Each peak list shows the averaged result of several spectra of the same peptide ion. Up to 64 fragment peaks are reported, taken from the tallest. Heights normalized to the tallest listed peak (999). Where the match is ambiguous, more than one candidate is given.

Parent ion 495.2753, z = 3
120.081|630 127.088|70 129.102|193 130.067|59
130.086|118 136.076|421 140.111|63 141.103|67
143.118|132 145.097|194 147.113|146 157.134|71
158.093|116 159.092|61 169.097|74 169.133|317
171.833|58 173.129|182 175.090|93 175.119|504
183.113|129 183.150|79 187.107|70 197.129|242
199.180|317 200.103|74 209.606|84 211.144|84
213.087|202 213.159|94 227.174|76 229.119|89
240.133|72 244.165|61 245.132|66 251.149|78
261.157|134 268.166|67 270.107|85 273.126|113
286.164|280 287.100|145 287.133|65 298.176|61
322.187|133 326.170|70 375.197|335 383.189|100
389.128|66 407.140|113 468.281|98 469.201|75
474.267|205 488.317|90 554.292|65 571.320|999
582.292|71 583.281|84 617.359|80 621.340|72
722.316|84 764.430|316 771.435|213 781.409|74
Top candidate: DGNISLLSLPVAER, probability 0.90
Modifications: none; Molecular formula: C64H110N18O22; Monoisotopic mass: 1482.8042 Da; Backbone bonds with an ion: 6 of 13; Organism: Escherichia coli
Matched peaks:
y5: 571.320
y1: 175.119
y3: 375.197
y5++: 286.164
y7: 771.435
y4: 474.267
b3: 287.100
y1-NH3: 158.093
b5-H2O: 469.201
b6-H2O: 582.292
int. PVA: 268.166
y2-NH3: 287.133
y5-NH3: 554.292
int. SLP: 298.176

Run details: The sample was obtained from Escherichia coli. Ions fragmented via HCD.